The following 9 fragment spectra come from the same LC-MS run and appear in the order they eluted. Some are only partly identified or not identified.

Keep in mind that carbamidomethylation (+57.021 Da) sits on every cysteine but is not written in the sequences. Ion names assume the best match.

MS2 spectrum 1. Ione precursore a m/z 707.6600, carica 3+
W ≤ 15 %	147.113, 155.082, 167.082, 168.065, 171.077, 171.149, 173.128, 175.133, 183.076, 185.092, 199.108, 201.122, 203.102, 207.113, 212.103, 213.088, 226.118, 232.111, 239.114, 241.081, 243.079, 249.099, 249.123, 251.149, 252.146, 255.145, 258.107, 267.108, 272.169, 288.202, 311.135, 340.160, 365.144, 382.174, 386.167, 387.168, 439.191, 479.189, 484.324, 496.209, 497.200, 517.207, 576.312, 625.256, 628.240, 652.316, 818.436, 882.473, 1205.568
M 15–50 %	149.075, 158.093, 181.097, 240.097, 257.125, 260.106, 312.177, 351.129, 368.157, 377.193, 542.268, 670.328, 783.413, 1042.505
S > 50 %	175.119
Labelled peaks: 175.119 is y1 +R, 312.177 is y2 +H, 542.268 is y4 +TE, 670.328 is y5 +Q, 783.413 is y6 +I, 882.473 is y7 +V, 1042.505 is y8 +C, 1205.568 is y9 +Y, 260.106 is b2 +MQ, 517.207 is b4 +EQ, 158.093 is y1-NH3, 652.316 is y5-H2O, 243.079 is b2-NH3, 628.240 is b5-NH3, 232.111 is a2, 239.114 is internal-EH-CO, 240.097 is internal-QE-H2O, 249.099 is internal-EH-H2O, 257.125 is internal-QQ, 258.107 is internal-QE, 267.108 is internal-EH, 368.157 is internal-TEH, 386.167 is internal-QEQ
Sequence: MQEQQQAAYCVIQTEHR picked at isotope +1 0.90

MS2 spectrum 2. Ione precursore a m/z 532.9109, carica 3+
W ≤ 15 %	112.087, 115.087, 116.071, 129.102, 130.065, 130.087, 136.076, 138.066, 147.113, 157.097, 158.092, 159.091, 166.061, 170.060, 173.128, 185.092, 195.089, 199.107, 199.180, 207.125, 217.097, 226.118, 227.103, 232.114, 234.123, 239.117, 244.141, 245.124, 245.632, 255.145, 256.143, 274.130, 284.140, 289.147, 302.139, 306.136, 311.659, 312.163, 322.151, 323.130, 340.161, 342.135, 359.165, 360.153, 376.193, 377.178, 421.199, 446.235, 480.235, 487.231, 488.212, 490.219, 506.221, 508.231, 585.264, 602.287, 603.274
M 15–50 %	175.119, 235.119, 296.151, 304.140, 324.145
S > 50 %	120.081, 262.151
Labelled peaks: 175.119 is y1 +R, 262.151 is y2 +S, 377.178 is y3 +N[Deamidated], 506.221 is y4 +E, 603.274 is y5 +P, 302.139 is y5^2, 185.092 is b2 +SP, 322.151 is b3 +H, 508.231 is b4 +W, 158.092 is y1-NH3, 244.141 is y2-H2O, 245.124 is y2-NH3, 359.165 is y3-H2O, 360.153 is y3-NH3, 488.212 is y4-H2O, 585.264 is y5-H2O, 304.140 is b3-H2O, 490.219 is b4-H2O, 157.097 is a2, 480.235 is a4, 199.107 is internal-PE-CO, 207.125 is internal-PH-CO, 226.118 is internal-PQ, 227.103 is internal-PE, 235.119 is internal-PH, 256.143 is internal-WP-CO, 284.140 is internal-WP, 296.151 is internal-HW-CO, 324.145 is internal-HW, 340.161 is internal-PQN, 421.199 is internal-PHW, 487.231 is internal-PQNF, 112.087 is immonium R-NH3, 120.081 is immonium F, 159.091 is immonium W
Sequence: SPHWPQNFPEN[Deamidated]SR 0.99

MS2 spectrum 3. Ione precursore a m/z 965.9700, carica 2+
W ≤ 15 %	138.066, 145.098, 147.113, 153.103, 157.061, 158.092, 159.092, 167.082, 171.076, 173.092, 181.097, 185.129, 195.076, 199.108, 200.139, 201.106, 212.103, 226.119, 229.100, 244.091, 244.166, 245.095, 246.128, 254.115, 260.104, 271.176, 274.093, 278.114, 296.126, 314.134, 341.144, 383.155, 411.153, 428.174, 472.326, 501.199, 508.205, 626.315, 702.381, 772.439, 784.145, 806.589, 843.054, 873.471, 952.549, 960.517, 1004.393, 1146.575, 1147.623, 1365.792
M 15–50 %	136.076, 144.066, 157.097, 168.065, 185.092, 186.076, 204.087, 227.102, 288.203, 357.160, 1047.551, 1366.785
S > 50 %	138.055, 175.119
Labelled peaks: 175.119 is y1 +R, 288.203 is y2 +I, 472.326 is y4 +LA, 772.439 is y7 +GNE, 873.471 is y8 +T, 960.517 is y9 +S, 1047.551 is y10 +S, 185.092 is b2 +SP, 314.134 is b3 +E, 428.174 is b4 +N, 158.092 is y1-NH3, 271.176 is y2-NH3, 167.082 is b2-H2O, 296.126 is b3-H2O, 411.153 is b4-NH3, 508.205 is b5-NH3, 157.097 is a2, 341.144 is internal-PEN, 357.160 is internal-PMQ
Sequence: SPENPMQVSSTGNELAIR picked at isotope +1 0.90

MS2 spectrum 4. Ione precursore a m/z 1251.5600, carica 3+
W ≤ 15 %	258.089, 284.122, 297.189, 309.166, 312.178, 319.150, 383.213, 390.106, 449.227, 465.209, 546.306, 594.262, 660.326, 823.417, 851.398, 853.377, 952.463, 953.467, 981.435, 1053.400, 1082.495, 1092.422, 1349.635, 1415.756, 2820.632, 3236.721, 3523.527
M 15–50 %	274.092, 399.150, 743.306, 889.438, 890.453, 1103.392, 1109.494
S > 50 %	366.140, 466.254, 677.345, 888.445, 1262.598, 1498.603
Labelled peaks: 466.254 is y4, 677.345 is y6 +PN, 888.445 is y8 +PN, 1262.598 is y11 +PNY, 1349.635 is y12 +S, 546.306 is b4, 851.398 is b7 +SSM, 1109.494 is b9 +EE, 1498.603 is b13, 449.227 is y4-NH3, 660.326 is y6-NH3, 823.417 is a7, 390.106 is internal-CGGD
Sequence: LRFESSMEECGGDLQ[Deamidated]GSIGTFTSPNYPNPNPHGR 0.75; or LRFESSMEECGGDLQGSIGTFTSPNYPNPNPHGR picked at isotope +1 0.15
Deamidation and a 13C precursor both add about 1 Da.

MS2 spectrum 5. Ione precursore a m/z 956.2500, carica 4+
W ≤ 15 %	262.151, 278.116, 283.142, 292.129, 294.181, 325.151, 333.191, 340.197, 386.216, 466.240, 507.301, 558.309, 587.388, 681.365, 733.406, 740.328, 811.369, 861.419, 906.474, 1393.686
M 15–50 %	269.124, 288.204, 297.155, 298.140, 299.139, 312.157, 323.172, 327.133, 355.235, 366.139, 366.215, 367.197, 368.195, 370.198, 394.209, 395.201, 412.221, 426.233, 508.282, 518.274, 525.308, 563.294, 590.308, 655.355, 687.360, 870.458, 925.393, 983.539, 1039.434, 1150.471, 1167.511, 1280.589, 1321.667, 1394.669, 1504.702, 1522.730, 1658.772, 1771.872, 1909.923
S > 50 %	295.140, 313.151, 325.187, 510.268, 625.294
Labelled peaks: 262.151 is y2 +SR, 510.268 is y4 +FT, 625.294 is y5 +D, 313.151 is y5^2, 740.328 is y6 +D, 811.369 is y7 +A, 925.393 is y8 +N, 1039.434 is y9 +N, 1167.511 is y10 +Q, 1280.589 is y11 +L, 1393.686 is y12 +L, 1658.772 is y14 +HQ, 1771.872 is y15 +L, 355.235 is b3 +IQL, 1150.471 is y10-NH3, 1504.702 is y13-NH3, 312.157 is internal-DVP, 325.187 is internal-LPN, 412.221 is internal-PNTV, 426.233 is internal-LPNT, 525.308 is internal-PNTVI
Sequence: IQLPNTVISDVPVQISAHHLHQLLQNNADDFTSR picked at isotope +1 0.85; or none of these 0.15

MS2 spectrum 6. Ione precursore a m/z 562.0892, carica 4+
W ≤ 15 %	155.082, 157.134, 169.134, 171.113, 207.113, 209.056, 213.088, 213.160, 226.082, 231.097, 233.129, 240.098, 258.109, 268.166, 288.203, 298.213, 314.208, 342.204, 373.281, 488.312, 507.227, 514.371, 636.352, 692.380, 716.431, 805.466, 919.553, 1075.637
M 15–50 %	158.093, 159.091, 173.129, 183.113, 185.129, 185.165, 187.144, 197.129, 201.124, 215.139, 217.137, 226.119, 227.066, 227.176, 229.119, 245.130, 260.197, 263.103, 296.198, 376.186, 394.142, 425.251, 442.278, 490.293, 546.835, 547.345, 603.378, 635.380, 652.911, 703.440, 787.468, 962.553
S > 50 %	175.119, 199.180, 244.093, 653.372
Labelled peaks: 175.119 is y1 +R, 288.203 is y2 +L, 442.278 is y4 +PG, 653.372 is y6 +PN, 490.293 is y9^2 +GLR, 546.835 is y10^2 +L, 603.378 is y11^2 +L, 652.911 is y12^2 +V, 703.440 is y13^2 +T, 227.176 is b2 +LL, 298.213 is b3 +A, 158.093 is y1-NH3, 425.251 is y4-NH3, 636.352 is y6-NH3, 962.553 is y9-NH3, 1075.637 is y10-NH3, 199.180 is a2, 155.082 is internal-PG, 157.134 is internal-LA-CO, 171.113 is internal-LG, 173.129 is internal-TV-CO, 183.113 is internal-TV-H2O, 185.129 is internal-LA, 185.165 is internal-VL-CO, 187.144 is internal-LT-CO, 197.129 is internal-LT-H2O, 201.124 is internal-TV, 213.088 is internal-TE-H2O, 213.160 is internal-VL, 215.139 is internal-LT, 231.097 is internal-TE, 240.098 is internal-EQ-H2O, 258.109 is internal-EQ, 268.166 is internal-PGL, 296.198 is internal-LTV-H2O, 314.208 is internal-LTV
Sequence: LLAATEQLTVLLGLRPNPGLR 0.99

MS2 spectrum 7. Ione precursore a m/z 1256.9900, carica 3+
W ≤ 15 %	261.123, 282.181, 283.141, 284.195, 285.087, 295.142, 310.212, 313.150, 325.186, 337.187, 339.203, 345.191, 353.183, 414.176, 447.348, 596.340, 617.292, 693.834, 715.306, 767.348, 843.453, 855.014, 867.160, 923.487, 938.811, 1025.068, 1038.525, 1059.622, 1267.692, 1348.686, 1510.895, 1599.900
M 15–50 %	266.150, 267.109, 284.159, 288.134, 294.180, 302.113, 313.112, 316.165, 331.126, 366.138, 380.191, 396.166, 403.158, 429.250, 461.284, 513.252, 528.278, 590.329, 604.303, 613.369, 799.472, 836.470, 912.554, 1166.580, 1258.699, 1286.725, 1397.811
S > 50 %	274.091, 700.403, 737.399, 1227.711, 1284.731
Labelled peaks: 613.369 is y5, 700.403 is y6 +S, 799.472 is y7 +V, 912.554 is y8 +L, 1059.622 is y9 +F, 1227.711 is y11 +PA, 1284.731 is y12 +G, 1397.811 is y13 +L, 1510.895 is y14 +L, 461.284 is b4, 590.329 is b5 +E, 737.399 is b6 +F, 836.470 is b7 +V, 923.487 is b8 +S, 1038.525 is b9 +D, 1166.580 is b10 +Q, 596.340 is y5-NH3, 1267.692 is y12-NH3, 1348.686 is b12-H2O, 266.150 is internal-VSP-H2O, 267.109 is internal-HE, 284.159 is internal-VSP, 284.195 is internal-LLG, 288.134 is internal-TW, 302.113 is internal-WD, 310.212 is internal-PVL, 313.112 is internal-SDQ-H2O, 316.165 is internal-PAF, 331.126 is internal-SDQ, 339.203 is internal-LGPA, 380.191 is internal-LHE, 396.166 is internal-HEF-H2O, 414.176 is internal-HEF, 429.250 is internal-PAFL
Sequence: PLLHEFVSDQVTWDIDSQ[Deamidated]FLLGPAFLVSPVLER 0.55; or PLLHEFVSDQVTWDIDSQFLLGPAFLVSPVLER picked at isotope +1 0.40
Deamidation and a 13C precursor both add about 1 Da.

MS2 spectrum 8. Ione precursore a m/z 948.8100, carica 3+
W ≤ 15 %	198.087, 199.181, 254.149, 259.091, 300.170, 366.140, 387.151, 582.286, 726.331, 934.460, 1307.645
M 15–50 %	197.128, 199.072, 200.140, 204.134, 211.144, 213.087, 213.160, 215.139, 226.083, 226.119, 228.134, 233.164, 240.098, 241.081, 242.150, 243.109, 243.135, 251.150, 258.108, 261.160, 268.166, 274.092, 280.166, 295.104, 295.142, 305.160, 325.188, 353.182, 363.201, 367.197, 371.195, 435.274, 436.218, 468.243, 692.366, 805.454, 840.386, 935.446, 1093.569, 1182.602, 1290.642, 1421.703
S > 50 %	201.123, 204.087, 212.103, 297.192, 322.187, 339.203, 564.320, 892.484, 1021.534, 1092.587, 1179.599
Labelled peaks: 322.187 is y2 +FR, 435.274 is y3 +L, 564.320 is y4 +E, 692.366 is y5 +Q, 805.454 is y6 +L, 892.484 is y7 +S, 1021.534 is y8 +E, 1092.587 is y9 +A, 1179.599 is y10 +S, 1307.645 is y11 +Q, 1421.703 is y12 +N, 212.103 is b3 +GGP, 325.188 is b4 +L, 582.286 is b6 +QE, 840.386 is b8 +EE, 305.160 is y2-NH3, 1290.642 is y11-NH3, 436.218 is b5-NH3, 935.446 is b9-H2O, 297.192 is a4, 268.166 is internal-GPL, 339.203 is internal-PLQ, 353.182 is internal-LQE-H2O, 371.195 is internal-LQE, 387.151 is internal-QEE, 468.243 is internal-PLQE, 726.331 is internal-PLQEEE
Sequence: GGPLQEEEIWAVLNQSAESLQELFR picked at isotope +1 0.90

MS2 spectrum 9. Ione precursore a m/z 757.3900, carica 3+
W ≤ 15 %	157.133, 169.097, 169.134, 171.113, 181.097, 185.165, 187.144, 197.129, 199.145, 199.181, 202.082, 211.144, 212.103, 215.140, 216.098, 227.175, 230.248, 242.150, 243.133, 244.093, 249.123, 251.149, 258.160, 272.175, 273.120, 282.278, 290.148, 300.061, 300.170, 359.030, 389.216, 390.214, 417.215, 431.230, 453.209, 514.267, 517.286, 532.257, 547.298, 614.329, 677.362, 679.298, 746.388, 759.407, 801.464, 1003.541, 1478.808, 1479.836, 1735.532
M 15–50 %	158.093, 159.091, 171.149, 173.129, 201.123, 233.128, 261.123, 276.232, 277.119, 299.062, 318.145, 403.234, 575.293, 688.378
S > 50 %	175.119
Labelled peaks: 175.119 is y1 +R, 290.148 is y2 +D, 389.216 is y3 +V, 575.293 is y4 +W, 688.378 is y5 +I, 801.464 is y6 +I, 261.123 is b2 +YP, 679.298 is b6, 158.093 is y1-NH3, 273.120 is y2-NH3, 233.128 is a2, 171.113 is internal-GI, 173.129 is internal-TV-CO, 187.144 is internal-IT-CO, 197.129 is internal-IT-H2O, 199.181 is internal-II-CO, 201.123 is internal-TV, 202.082 is internal-NS, 215.140 is internal-IT, 216.098 is internal-EN-CO, 227.175 is internal-II, 244.093 is internal-EN, 249.123 is internal-FE-CO, 272.175 is internal-IW-CO, 277.119 is internal-FE, 300.170 is internal-IW, 318.145 is internal-PYG, 431.230 is internal-PYGI, 514.267 is internal-IWVD, 159.091 is immonium W
Sequence: YPTPYGITVFENSIIWVDR 0.90

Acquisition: Sampled organism(s): Homo sapiens. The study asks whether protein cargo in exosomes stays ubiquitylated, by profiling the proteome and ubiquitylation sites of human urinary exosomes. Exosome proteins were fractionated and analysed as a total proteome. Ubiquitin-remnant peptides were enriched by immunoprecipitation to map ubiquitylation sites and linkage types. Sample conditions: material: urinary exosomes. Cleaved with trypsin. Acquired with HCD fragmentation.